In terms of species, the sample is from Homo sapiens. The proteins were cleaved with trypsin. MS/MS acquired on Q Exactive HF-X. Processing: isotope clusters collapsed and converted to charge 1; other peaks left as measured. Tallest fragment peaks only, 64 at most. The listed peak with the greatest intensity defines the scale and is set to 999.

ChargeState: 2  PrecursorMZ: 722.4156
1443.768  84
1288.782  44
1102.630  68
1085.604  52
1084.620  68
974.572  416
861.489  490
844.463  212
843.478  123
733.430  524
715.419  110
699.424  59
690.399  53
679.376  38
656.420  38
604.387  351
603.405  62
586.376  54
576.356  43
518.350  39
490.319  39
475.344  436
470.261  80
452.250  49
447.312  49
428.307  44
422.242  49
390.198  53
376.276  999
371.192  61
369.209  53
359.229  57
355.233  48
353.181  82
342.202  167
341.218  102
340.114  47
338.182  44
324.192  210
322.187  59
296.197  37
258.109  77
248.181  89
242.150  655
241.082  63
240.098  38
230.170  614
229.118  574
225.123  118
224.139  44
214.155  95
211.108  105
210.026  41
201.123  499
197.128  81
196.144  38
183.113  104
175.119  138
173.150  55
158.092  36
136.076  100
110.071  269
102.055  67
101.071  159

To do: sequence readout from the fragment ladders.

Converting the precursor at m/z 722.4156 (2+) to neutral mass gives 1442.817 Da.

y ions read from the C-terminal end; the starting point is water plus a proton (19.018):
y1 376.276: +357.258 = K(+229.16)
y2 475.344: +99.068 = V
y3 604.387: +129.043 = E
y4 733.430: +129.043 = E
y5 861.489: +128.059 = Q
y6 974.572: +113.083 = L/I
y7 1102.630: +128.058 = Q
Difference between MH+ and the last y ion: 341.19 = residues left unassigned

b-ion series, N-terminus onward, starting at 1.007 (a proton):
b2 229.118: +228.111 = a gap that may be D + L/I, or E + V, or M + P (this step gives no order)
b3 342.202: +113.084 = L/I
b4 470.261: +128.059 = Q

Together the steps give (228.111 Da)LQLQEEVK(+229.16), with each open stretch written as its mass. L is written for L/I.

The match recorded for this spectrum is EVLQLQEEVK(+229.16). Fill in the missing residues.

EV weighs 228.111, for the gap of 228.111.
Peptide mass: 1442.818 Da (calculated).

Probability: 0.99
Peak assignments: 101.071: Q immonium, 102.055: a1, 201.123: a2, 211.108: b2-H2O, 214.155: internal-LQ-CO, 229.118: b2, 230.170: intact tag, 240.098: internal-QE-H2O, 242.150: internal-LQ, 258.109: internal-QE, 324.192: b3-H2O, 341.218: internal-VLQ, 342.202: b3, 353.181: internal-LQE-H2O, 355.233: internal-LQL, 371.192: internal-LQE, 376.276: y1, 422.242: y5-H2O 2+, 452.250: b4-H2O, 470.261: b4, 475.344: y2, 586.376: y3-H2O, 604.387: y3, 715.419: y4-H2O, 733.430: y4, 843.478: y5-H2O, 844.463: y5-NH3, 861.489: y5, 974.572: y6, 1084.620: y7-H2O, 1085.604: y7-NH3, 1102.630: y7